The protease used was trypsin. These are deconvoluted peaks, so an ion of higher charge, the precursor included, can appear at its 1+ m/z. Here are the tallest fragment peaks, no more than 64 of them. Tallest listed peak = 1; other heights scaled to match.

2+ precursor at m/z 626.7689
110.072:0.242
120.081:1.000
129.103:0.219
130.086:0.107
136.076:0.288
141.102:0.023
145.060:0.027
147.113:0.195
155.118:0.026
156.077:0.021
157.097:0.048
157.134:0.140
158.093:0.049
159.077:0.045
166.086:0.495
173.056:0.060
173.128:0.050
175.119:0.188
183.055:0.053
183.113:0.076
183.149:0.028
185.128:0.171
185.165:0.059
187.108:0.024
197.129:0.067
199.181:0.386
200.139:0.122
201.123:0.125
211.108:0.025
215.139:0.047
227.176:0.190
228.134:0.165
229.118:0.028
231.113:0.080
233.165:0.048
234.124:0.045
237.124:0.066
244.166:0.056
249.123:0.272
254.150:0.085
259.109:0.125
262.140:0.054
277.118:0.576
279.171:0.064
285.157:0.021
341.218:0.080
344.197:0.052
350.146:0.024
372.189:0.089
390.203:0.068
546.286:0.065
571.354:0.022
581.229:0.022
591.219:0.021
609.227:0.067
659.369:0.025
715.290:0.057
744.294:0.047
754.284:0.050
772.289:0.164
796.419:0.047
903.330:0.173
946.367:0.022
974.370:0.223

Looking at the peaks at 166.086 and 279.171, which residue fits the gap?
The gap amounts to 113.085; the matching residue is leucine or isoleucine (L/I) at residue mass 113.084.

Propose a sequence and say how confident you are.
DGSPDHYMALF
Probability: 98%

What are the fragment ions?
[(166.09, "y1"), (279.17, "y2"), (173.06, "b2"), (609.23, "b6"), (772.29, "b7"), (903.33, "b8"), (974.37, "b9"), (591.22, "b6-18"), (754.28, "b7-18"), (145.06, "a2"), (581.23, "a6"), (744.29, "a7"), (946.37, "a9"), (350.15, "internal PDH"), (715.29, "internal PDHYMA"), (110.07, "imm. H"), (120.08, "imm. F"), (136.08, "imm. Y")]

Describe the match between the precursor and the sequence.
We calculate m/z 626.7688, so the error is +0.2 ppm.

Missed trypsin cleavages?
No missed cleavages.

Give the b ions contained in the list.
b2, b6, b7, b8 and b9.

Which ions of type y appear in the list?
y1 and y2.